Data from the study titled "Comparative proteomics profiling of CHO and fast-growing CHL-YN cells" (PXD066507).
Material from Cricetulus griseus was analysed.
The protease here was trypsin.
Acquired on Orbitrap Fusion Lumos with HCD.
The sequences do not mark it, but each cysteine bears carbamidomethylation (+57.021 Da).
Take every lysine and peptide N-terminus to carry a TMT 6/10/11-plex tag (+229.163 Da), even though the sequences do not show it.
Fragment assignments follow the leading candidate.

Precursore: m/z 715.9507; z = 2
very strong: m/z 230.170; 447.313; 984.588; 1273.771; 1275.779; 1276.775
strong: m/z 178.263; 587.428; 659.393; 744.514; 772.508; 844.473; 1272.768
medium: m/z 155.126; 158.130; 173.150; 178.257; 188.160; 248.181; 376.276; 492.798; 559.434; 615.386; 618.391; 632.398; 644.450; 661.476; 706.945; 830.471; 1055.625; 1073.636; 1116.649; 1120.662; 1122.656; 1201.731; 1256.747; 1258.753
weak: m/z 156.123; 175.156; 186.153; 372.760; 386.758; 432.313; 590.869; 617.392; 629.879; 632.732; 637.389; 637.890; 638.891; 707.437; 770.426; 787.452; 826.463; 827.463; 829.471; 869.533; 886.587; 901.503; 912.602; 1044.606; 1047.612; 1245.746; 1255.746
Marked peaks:
  230.170 intact tag
  376.276 y(1)
  447.313 y(2)
  492.798 b(5) 2+
  559.434 a(1)
  587.428 b(1)
  644.450 b(2)
  659.393 y(4)
  706.945 p-H2O 2+
  707.437 p-NH3 2+
  744.514 a(3)
  770.426 y(5)-NH3
  772.508 b(3)
  787.452 y(5)
  826.463 y(6)-H2O
  844.473 y(6)
  984.588 b(5)
  1055.625 b(6)
Peptide candidates:
1. KGQPDAK (good, 95%)
Formula: C55[13C]12H114N13[15N]3O17; Calculated mass: 1429.8861 Da; Mass error: +0.5 ppm; Bonds covered: 5 of 6; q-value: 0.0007; Protein match: peptidylprolyl isomerase (Fkbp3, A0A8C2MYU6); Residues: 201-207